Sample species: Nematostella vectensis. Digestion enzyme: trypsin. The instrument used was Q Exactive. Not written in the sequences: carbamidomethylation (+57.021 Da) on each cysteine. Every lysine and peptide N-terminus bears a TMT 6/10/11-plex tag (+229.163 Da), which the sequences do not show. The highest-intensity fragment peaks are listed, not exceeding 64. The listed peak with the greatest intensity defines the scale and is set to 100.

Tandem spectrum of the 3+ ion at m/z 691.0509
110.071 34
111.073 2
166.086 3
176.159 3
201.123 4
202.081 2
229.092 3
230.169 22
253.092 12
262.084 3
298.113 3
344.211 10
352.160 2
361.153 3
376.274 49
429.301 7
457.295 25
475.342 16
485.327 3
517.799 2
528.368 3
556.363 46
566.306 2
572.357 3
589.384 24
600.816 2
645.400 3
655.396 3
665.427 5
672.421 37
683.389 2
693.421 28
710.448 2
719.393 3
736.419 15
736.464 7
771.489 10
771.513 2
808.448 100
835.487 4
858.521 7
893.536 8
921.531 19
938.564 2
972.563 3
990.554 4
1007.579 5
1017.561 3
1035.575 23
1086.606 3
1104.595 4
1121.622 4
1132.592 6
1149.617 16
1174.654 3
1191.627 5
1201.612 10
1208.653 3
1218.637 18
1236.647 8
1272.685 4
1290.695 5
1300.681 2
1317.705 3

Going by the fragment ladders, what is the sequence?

A precursor at m/z 691.0509 with charge 3+ means a neutral mass of 2070.131 Da.

y-ion series, C-terminus onward, starting at 19.018 (water plus a proton):
y1 376.274: +357.256 = K(+229.16)
y2 475.342: +99.068 = V
y3 589.384: +114.042 = N
y4 736.419: +147.035 = M(+15.99)
y5 835.487: +99.068 = V
From the end of the y ladder to the whole peptide (MH+): 1235.65 = a gap (residues unknown)

b ladder (N-terminus first), start = proton (1.007):
b1 344.211: +343.204 = N with the terminal +229.16
b2 457.295: +113.084 = L/I
b3 556.363: +99.068 = V
b4 693.421: +137.058 = H
b5 808.448: +115.027 = D
b6 921.531: +113.083 = L/I
b7 1035.575: +114.044 = N
b8 1149.617: +114.042 = N
b9 1236.647: +87.030 = S

The matching sequence is NIVHDLNNSVM[Oxidation]NVK, which has a calculated mass of 2070.130 Da. Caveat: nothing in these steps tells L from I.

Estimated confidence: 99%
Annotated peaks: y1 at 376.274 | y2 at 475.342 | y3 at 589.384 | y4 at 736.419 | y5 at 835.487 | b1 at 344.211 | b2 at 457.295 | b3 at 556.363 | b4 at 693.421 | b5 at 808.448 | b6 at 921.531 | b7 at 1035.575 | b8 at 1149.617 | b9 at 1236.647 | y3-NH3 at 572.357 | y4-CH4SO at 672.421 | y4-NH3 at 719.393 | y5-CH4SO at 771.489 | y6-CH4SO at 858.521 | y7-CH4SO at 972.563 | y8-CH4SO at 1086.606 | b7-H2O at 1017.561 | b8-NH3 at 1132.592 | b8-H2O^2 at 566.306 | b9-H2O at 1218.637 | b10-H2O at 1317.705 | a2 at 429.301 | a3 at 528.368 | a4 at 665.427 | a6 at 893.536 | a7 at 1007.579 | a8 at 1121.622 | a9 at 1208.653 | internal NS at 202.081 | internal NN at 229.092 | internal HD at 253.092 | internal M[Oxidation]N at 262.084 | internal VHD at 352.160 | internal VM[Oxidation]N at 361.153 | imm. H at 110.071 | whole tag at 230.169 | imm. H iso1 at 111.073